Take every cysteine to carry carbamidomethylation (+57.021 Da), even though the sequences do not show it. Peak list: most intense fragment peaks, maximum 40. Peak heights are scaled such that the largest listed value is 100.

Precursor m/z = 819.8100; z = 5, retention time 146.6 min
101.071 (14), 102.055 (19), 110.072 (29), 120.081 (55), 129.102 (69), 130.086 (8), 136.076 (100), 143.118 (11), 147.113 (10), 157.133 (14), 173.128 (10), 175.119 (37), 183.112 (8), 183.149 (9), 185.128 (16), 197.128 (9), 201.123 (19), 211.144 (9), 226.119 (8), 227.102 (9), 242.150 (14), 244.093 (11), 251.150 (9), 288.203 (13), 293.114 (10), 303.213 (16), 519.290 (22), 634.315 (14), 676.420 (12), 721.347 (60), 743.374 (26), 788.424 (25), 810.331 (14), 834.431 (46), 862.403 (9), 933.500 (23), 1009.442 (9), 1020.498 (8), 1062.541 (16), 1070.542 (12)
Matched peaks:
175.119 y1
303.213 y2
519.290 y4
634.315 y5
721.347 y6
834.431 y7
933.500 y8
1062.541 y9
185.128 b2
676.420 b6
743.374 b13 2+
157.133 a2
173.128 int. LS-CO
183.112 int. LS-H2O
201.123 int. LS
226.119 int. PQ
242.150 int. LQ
244.093 int. QD
251.150 int. LH
293.114 int. YE
101.071 Q immonium
102.055 E immonium
110.072 H immonium
120.081 F immonium
136.076 Y immonium
Candidate: LALQLHPDRNPDDPQAQEKFQDLGAAYEVLSDSEKR at M+1 (moderate, 75%); LALQLHPDRNPDDPQ[Deamidated]AQEKFQDLGAAYEVLSDSEKR (very weak, 5%); LALQLHPDRNPDDPQAQ[Deamidated]EKFQDLGAAYEVLSDSEKR (very weak, 5%)
Neutral mass: 4094.014 Da (M+1 peak)

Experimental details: organism=Homo sapiens. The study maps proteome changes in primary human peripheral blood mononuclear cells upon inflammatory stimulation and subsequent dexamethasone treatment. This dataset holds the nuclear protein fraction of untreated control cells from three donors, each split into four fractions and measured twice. Recorded for this sample: material: peripheral blood mononuclear cells; treatment: untreated control; extract: nuclear proteins; method: Q Exactive LC-MS/MS. Cleavage enzyme: trypsin. Method used for fragmentation: HCD.